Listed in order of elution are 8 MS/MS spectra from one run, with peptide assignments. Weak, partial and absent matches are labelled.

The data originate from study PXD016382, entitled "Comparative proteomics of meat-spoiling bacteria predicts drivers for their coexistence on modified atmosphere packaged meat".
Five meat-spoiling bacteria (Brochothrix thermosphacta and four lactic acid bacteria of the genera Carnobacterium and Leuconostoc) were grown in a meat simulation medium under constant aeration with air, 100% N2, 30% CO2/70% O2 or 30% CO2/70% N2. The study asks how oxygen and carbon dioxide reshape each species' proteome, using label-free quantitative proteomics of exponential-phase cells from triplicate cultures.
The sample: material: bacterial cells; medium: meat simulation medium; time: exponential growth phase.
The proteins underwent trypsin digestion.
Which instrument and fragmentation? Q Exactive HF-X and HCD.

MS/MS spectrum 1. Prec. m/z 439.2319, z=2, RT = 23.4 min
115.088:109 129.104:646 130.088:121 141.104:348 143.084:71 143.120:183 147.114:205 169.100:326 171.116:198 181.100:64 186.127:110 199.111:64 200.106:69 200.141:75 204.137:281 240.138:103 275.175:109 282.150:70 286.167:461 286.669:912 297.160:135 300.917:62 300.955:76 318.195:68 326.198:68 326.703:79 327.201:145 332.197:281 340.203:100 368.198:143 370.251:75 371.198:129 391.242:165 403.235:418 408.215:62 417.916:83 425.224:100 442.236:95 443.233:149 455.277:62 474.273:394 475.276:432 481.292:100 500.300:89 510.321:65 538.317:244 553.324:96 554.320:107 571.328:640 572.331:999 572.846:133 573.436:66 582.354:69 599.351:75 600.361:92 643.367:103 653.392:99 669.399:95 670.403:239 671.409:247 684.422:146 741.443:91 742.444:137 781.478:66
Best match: no peptide assigned

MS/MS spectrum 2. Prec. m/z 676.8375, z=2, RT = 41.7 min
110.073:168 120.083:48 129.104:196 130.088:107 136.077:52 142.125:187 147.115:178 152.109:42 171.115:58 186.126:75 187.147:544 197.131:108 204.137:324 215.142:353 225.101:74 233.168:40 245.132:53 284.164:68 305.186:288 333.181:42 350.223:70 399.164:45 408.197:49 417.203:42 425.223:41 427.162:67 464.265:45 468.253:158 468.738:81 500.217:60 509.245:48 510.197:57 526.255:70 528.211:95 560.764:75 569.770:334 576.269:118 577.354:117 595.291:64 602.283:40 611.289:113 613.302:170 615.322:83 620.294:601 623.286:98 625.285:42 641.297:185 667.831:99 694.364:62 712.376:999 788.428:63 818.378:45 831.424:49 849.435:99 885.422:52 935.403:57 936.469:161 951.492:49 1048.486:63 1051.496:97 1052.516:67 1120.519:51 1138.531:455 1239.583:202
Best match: ITSDSHPFYTGK (99%)
Peak labels:
110.073 168 Imm-H
120.083 48 Imm-F
129.104 196 y1-H2O+
130.088 107 y1-NH3+
136.077 52 Imm-Y
142.125 187 unknown
147.115 178 y1+
152.109 42 unknown
171.115 58 unknown
186.126 75 y2-H2O+
187.147 544 a2+
197.131 108 b2-H2O+
204.137 324 y2+
215.142 353 b2+
225.101 74 int. SH
233.168 40 unknown
245.132 53 int. PF
284.164 68 b3-H2O+
305.186 288 y3+
333.181 42 unknown
350.223 70 unknown
399.164 45 unknown
408.197 49 int. PFY
417.203 42 b4+
425.223 41 y7++
427.162 67 int. SDSH
464.265 45 unknown
468.253 158 y4+
468.738 81 y8++
500.217 60 unknown
509.245 48 int. PFYT
510.197 57 unknown
526.255 70 y9++
528.211 95 unknown
560.764 75 y10-H2O++
569.770 334 y10++
576.269 118 unknown
577.354 117 unknown
595.291 64 unknown
602.283 40 unknown
611.289 113 y11-H2O++
613.302 170 a6+
615.322 83 y5+
620.294 601 y11++
623.286 98 b6-H2O+
625.285 42 unknown
641.297 185 b6+
667.831 99 parent-H2O++
694.364 62 y6-H2O+
712.376 999 y6+
788.428 63 unknown
818.378 45 unknown
831.424 49 y7-H2O+
849.435 99 y7+
885.422 52 b8+
935.403 57 unknown
936.469 161 y8+
951.492 49 unknown
1048.486 63 b9+
1051.496 97 y9+
1052.516 67 unknown
1120.519 51 y10-H2O+
1138.531 455 y10+
1239.583 202 y11+

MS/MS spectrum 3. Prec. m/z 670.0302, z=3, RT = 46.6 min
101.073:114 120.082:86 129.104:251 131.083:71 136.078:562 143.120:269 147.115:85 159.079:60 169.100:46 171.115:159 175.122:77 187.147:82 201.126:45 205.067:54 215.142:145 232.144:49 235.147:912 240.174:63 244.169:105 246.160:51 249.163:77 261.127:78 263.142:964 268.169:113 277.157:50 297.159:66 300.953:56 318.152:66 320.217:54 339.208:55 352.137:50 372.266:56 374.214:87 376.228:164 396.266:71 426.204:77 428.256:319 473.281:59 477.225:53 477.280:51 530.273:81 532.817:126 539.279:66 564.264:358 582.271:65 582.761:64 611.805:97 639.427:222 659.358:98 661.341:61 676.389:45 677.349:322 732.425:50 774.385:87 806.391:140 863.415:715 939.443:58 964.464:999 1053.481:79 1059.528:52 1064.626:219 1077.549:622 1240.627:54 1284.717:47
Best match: AVM[+15.9949]GFSIGYPAQEPGIKPK isolated at M+2 (90%)
Peak labels:
101.073 114 Imm-Q
120.082 86 Imm-F
129.104 251 y1-H2O+
131.083 71 unknown
136.078 562 Imm-Y
143.120 269 a2+
147.115 85 y1+
159.079 60 unknown
169.100 46 unknown
171.115 159 b2+
175.122 77 unknown
187.147 82 unknown
201.126 45 unknown
205.067 54 unknown
215.142 145 unknown
232.144 49 unknown
235.147 912 unknown
240.174 63 unknown
244.169 105 y2+
246.160 51 unknown
249.163 77 unknown
261.127 78 unknown
263.142 964 unknown
268.169 113 int. PGI
277.157 50 unknown
297.159 66 int. PAQ
300.953 56 unknown
318.152 66 b3+
320.217 54 y6++
339.208 55 unknown
352.137 50 int. M[+15.9949]GF
372.266 56 y3+
374.214 87 unknown
376.228 164 y7-NH3++
396.266 71 int. PGIK
426.204 77 int. PAQE
428.256 319 unknown
473.281 59 unknown
477.225 53 unknown
477.280 51 unknown
530.273 81 unknown
532.817 126 y10++
539.279 66 unknown
564.264 358 unknown
582.271 65 unknown
582.761 64 unknown
611.805 97 unknown
639.427 222 y6+
659.358 98 unknown
661.341 61 unknown
676.389 45 unknown
677.349 322 unknown
732.425 50 unknown
774.385 87 unknown
806.391 140 unknown
863.415 715 unknown
939.443 58 unknown
964.464 999 unknown
1053.481 79 unknown
1059.528 52 unknown
1064.626 219 y10+
1077.549 622 unknown
1240.627 54 unknown
1284.717 47 y12+

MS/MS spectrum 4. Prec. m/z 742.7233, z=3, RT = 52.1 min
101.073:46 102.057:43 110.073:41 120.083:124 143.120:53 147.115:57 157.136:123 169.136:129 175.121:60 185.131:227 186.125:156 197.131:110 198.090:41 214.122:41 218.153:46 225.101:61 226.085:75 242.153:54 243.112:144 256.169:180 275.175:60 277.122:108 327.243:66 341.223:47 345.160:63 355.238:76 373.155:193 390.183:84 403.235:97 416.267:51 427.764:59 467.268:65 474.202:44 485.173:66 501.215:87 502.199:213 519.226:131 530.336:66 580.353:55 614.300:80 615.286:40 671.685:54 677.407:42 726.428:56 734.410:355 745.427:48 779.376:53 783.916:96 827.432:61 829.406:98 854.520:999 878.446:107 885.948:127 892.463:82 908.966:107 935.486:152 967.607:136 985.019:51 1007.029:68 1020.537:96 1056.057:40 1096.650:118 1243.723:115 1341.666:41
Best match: NVPVYSPNAIAEHSMIQLSR (75%)
Peak labels:
101.073 46 Imm-Q
102.057 43 Imm-E
110.073 41 Imm-H
120.083 124 unknown
143.120 53 unknown
147.115 57 unknown
157.136 123 unknown
169.136 129 unknown
175.121 60 y1+
185.131 227 unknown
186.125 156 a2+
197.131 110 unknown
198.090 41 unknown
214.122 41 b2+
218.153 46 unknown
225.101 61 unknown
226.085 75 unknown
242.153 54 unknown
243.112 144 unknown
256.169 180 unknown
275.175 60 unknown
277.122 108 unknown
327.243 66 unknown
341.223 47 unknown
345.160 63 unknown
355.238 76 unknown
373.155 193 unknown
390.183 84 unknown
403.235 97 unknown
416.267 51 unknown
427.764 59 unknown
467.268 65 unknown
474.202 44 unknown
485.173 66 unknown
501.215 87 unknown
502.199 213 unknown
519.226 131 unknown
530.336 66 unknown
580.353 55 unknown
614.300 80 unknown
615.286 40 unknown
671.685 54 y18+++
677.407 42 unknown
726.428 56 unknown
734.410 355 unknown
745.427 48 unknown
779.376 53 unknown
783.916 96 y14++
827.432 61 y15++
829.406 98 unknown
854.520 999 unknown
878.446 107 unknown
885.948 127 unknown
892.463 82 unknown
908.966 107 y16++
935.486 152 unknown
967.607 136 unknown
985.019 51 unknown
1007.029 68 y18++
1020.537 96 unknown
1056.057 40 unknown
1096.650 118 unknown
1243.723 115 unknown
1341.666 41 unknown

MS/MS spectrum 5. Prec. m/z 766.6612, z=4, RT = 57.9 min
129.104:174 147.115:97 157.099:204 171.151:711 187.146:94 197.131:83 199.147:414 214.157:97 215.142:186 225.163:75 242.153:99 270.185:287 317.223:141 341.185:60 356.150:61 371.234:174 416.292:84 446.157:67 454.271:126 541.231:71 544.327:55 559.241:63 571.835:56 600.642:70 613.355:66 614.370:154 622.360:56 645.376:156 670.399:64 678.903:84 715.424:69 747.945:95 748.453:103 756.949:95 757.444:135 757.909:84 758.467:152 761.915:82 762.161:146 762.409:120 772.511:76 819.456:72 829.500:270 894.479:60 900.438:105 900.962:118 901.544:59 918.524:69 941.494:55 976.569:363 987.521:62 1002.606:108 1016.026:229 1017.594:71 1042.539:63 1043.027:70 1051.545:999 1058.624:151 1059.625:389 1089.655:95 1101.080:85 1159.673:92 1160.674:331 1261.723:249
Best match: QLLQDLGREPLPEEIGAEMDLTPDKVR isolated at M+1 (40%)
Peak labels:
129.104 174 unknown
147.115 97 unknown
157.099 204 unknown
171.151 711 unknown
187.146 94 unknown
197.131 83 unknown
199.147 414 unknown
214.157 97 a2+
215.142 186 unknown
225.163 75 unknown
242.153 99 b2+
270.185 287 unknown
317.223 141 unknown
341.185 60 unknown
356.150 61 unknown
371.234 174 unknown
416.292 84 unknown
446.157 67 unknown
454.271 126 unknown
541.231 71 unknown
544.327 55 unknown
559.241 63 unknown
571.835 56 unknown
600.642 70 y16+++
613.355 66 unknown
614.370 154 y5+
622.360 56 unknown
645.376 156 unknown
670.399 64 unknown
678.903 84 unknown
715.424 69 y6+
747.945 95 unknown
748.453 103 unknown
756.949 95 unknown
757.444 135 unknown
757.909 84 unknown
758.467 152 unknown
761.915 82 parent-H2O++++
762.161 146 parent-NH3++++
762.409 120 parent-NH3++++ iso1
772.511 76 unknown
819.456 72 unknown
829.500 270 unknown
894.479 60 unknown
900.438 105 unknown
900.962 118 unknown
901.544 59 unknown
918.524 69 unknown
941.494 55 unknown
976.569 363 unknown
987.521 62 unknown
1002.606 108 unknown
1016.026 229 unknown
1017.594 71 unknown
1042.539 63 unknown
1043.027 70 unknown
1051.545 999 b19-H2O++
1058.624 151 unknown
1059.625 389 unknown
1089.655 95 unknown
1101.080 85 unknown
1159.673 92 unknown
1160.674 331 unknown
1261.723 249 unknown

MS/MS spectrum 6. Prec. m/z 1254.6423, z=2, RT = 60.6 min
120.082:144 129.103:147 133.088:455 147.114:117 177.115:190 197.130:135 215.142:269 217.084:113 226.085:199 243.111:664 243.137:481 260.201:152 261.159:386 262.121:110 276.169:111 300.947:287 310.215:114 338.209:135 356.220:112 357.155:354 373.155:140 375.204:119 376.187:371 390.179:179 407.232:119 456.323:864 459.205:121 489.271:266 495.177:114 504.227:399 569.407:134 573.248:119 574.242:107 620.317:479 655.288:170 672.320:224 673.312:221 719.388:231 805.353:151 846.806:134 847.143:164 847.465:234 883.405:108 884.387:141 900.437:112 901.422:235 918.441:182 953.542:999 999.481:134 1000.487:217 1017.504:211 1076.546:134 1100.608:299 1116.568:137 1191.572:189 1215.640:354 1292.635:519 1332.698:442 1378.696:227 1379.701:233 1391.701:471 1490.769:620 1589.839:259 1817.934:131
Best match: NQNFSVDLVVVTDQTQVMIDNK isolated at M+1 (99%)
Peak labels:
120.082 144 Imm-F
129.103 147 y1-H2O+
133.088 455 unknown
147.114 117 y1+
177.115 190 unknown
197.130 135 unknown
215.142 269 unknown
217.084 113 int. TD
226.085 199 b2-NH3+
243.111 664 b2+
243.137 481 unknown
260.201 152 unknown
261.159 386 y2+
262.121 110 int. NF
276.169 111 unknown
300.947 287 unknown
310.215 114 unknown
338.209 135 unknown
356.220 112 unknown
357.155 354 b3+
373.155 140 unknown
375.204 119 unknown
376.187 371 y3+
390.179 179 int. QNF
407.232 119 unknown
456.323 864 unknown
459.205 121 unknown
489.271 266 y4+
495.177 114 unknown
504.227 399 b4+
569.407 134 unknown
573.248 119 b5-H2O+
574.242 107 b5-NH3+
620.317 479 y5+
655.288 170 unknown
672.320 224 b6-H2O+
673.312 221 b6-NH3+
719.388 231 y6+
805.353 151 b7+
846.806 134 unknown
847.143 164 unknown
847.465 234 unknown
883.405 108 unknown
884.387 141 unknown
900.437 112 b8-H2O+
901.422 235 b8-NH3+
918.441 182 b8+
953.542 999 unknown
999.481 134 b9-H2O+
1000.487 217 b9-NH3+
1017.504 211 b9+
1076.546 134 y9+
1100.608 299 unknown
1116.568 137 b10+
1191.572 189 y10+
1215.640 354 b11+
1292.635 519 y11+
1332.698 442 unknown
1378.696 227 unknown
1379.701 233 unknown
1391.701 471 y12+
1490.769 620 y13+
1589.839 259 y14+
1817.934 131 y16+

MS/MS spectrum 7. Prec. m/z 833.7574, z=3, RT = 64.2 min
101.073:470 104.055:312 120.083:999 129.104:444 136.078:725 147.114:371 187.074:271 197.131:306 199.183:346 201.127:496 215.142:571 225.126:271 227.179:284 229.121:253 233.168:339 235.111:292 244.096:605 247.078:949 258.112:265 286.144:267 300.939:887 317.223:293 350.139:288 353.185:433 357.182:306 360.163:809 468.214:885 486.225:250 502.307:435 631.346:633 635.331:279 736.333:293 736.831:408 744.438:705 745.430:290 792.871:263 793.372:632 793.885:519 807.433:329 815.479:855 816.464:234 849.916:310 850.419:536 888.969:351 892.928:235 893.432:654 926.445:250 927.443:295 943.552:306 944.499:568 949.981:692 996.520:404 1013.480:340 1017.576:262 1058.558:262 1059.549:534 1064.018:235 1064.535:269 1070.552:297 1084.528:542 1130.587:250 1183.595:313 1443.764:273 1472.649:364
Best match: KMDLFSQYAVDAADQALENAGLK isolated at M+1 (65%); else KMDLFSQYAVDAADQ[+0.9840]ALENAGLK (20%)
Deamidation and a 13C precursor both add about 1 Da.
Peak labels, assuming the first:
101.073 470 Imm-Q
104.055 312 Imm-M
120.083 999 Imm-F
129.104 444 y1-H2O+
136.078 725 Imm-Y
147.114 371 y1+
187.074 271 unknown
197.131 306 unknown
199.183 346 unknown
201.127 496 unknown
215.142 571 unknown
225.126 271 unknown
227.179 284 unknown
229.121 253 unknown
233.168 339 unknown
235.111 292 unknown
244.096 605 unknown
247.078 949 unknown
258.112 265 int. DAA
286.144 267 int. AVD
300.939 887 unknown
317.223 293 y3+
350.139 288 unknown
353.185 433 unknown
357.182 306 int. LEN
360.163 809 int. MDL
468.214 885 unknown
486.225 250 unknown
502.307 435 y5+
631.346 633 y6+
635.331 279 b5+
736.333 293 unknown
736.831 408 unknown
744.438 705 y7+
745.430 290 unknown
792.871 263 unknown
793.372 632 unknown
793.885 519 unknown
807.433 329 unknown
815.479 855 y8+
816.464 234 unknown
849.916 310 unknown
850.419 536 b7+
888.969 351 y17++
892.928 235 unknown
893.432 654 unknown
926.445 250 unknown
927.443 295 unknown
943.552 306 unknown
944.499 568 unknown
949.981 692 unknown
996.520 404 unknown
1013.480 340 b8+
1017.576 262 unknown
1058.558 262 y10+
1059.549 534 unknown
1064.018 235 unknown
1064.535 269 unknown
1070.552 297 unknown
1084.528 542 b9+
1130.587 250 unknown
1183.595 313 b10+
1443.764 273 unknown
1472.649 364 unknown

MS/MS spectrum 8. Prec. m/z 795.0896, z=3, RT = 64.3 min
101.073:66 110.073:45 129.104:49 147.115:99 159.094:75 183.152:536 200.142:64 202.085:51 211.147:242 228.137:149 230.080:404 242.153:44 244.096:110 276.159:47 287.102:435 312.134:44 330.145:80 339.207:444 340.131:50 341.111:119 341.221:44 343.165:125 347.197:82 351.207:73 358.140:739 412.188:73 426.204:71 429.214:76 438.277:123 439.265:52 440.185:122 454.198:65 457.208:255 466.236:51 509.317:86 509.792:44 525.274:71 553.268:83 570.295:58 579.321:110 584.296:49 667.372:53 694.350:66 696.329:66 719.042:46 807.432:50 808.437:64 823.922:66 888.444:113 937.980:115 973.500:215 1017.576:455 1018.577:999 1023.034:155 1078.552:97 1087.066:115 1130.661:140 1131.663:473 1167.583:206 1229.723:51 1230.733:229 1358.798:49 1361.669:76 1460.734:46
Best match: PIQVAVESVVGHPQFVSFDAEK (99%)
Peak labels:
101.073 66 Imm-Q
110.073 45 Imm-H
129.104 49 y1-H2O+
147.115 99 y1+
159.094 75 unknown
183.152 536 a2+
200.142 64 unknown
202.085 51 unknown
211.147 242 b2+
228.137 149 unknown
230.080 404 unknown
242.153 44 unknown
244.096 110 unknown
276.159 47 y2+
287.102 435 unknown
312.134 44 unknown
330.145 80 unknown
339.207 444 b3+
340.131 50 unknown
341.111 119 unknown
341.221 44 int. IQV
343.165 125 unknown
347.197 82 y3+
351.207 73 unknown
358.140 739 unknown
412.188 73 unknown
426.204 71 unknown
429.214 76 unknown
438.277 123 b4+
439.265 52 unknown
440.185 122 unknown
454.198 65 unknown
457.208 255 unknown
466.236 51 unknown
509.317 86 b5+
509.792 44 unknown
525.274 71 unknown
553.268 83 unknown
570.295 58 unknown
579.321 110 unknown
584.296 49 y10++
667.372 53 unknown
694.350 66 unknown
696.329 66 y6+
719.042 46 unknown
807.432 50 b8-NH3+
808.437 64 unknown
823.922 66 y15++
888.444 113 y16++
937.980 115 y17++
973.500 215 y18++
1017.576 455 unknown
1018.577 999 unknown
1023.034 155 y19++
1078.552 97 y20-NH3++
1087.066 115 y20++
1130.661 140 unknown
1131.663 473 unknown
1167.583 206 y10+
1229.723 51 unknown
1230.733 229 unknown
1358.798 49 unknown
1361.669 76 y12+
1460.734 46 y13+